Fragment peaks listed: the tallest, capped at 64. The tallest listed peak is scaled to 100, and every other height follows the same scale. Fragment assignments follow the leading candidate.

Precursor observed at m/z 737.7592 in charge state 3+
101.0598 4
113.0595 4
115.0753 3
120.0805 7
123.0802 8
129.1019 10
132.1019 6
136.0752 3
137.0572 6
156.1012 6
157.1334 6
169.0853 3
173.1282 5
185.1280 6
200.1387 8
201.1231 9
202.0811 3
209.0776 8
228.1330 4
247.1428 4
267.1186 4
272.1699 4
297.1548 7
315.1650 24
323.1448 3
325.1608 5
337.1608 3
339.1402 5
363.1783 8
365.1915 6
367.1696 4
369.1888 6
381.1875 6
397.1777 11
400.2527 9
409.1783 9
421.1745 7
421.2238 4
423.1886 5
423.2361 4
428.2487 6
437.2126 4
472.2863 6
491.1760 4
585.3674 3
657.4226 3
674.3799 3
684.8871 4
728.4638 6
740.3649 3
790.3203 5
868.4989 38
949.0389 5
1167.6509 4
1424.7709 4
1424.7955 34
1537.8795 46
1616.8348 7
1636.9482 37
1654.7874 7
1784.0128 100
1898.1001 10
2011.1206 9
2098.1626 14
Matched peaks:
ion	m/z
y15	1784.01
y13	1537.88
y7	868.50
y14	1636.95
y12	1424.80
b3	315.17
y18	2098.16
a4	400.25
b2	201.12
y17	2011.12
b3-18	297.15
F immonium	120.08
y4	472.29
b4	428.25
a2	173.13
y16(2+)	949.04
y4-17(2+)	228.13
y2	272.17
y10	1167.65
internal FV	247.14
y5	585.37
internal SN	202.08
b6	674.38
Candidate peptides: {"LSNIFVIGK[Lactyl]GNKPWISLPR": "medium, 65%", "LSNIFVIGKGNK[Lactyl]PWISLPR": "very low, 5%", "something unlisted": "very low, 30%"}
Positional isomers that this scan does not fully resolve.
Precursor neutral mass: 2210.256 Da

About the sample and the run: Species in the dataset: Homo sapiens and Mus musculus. Sample conditions: method: HCD, Orbitrap MS/MS peak list (MaxQuant). Digestion of the proteins employed trypsin. Where isotope peaks gave a fragment's charge, it was converted to its singly charged m/z.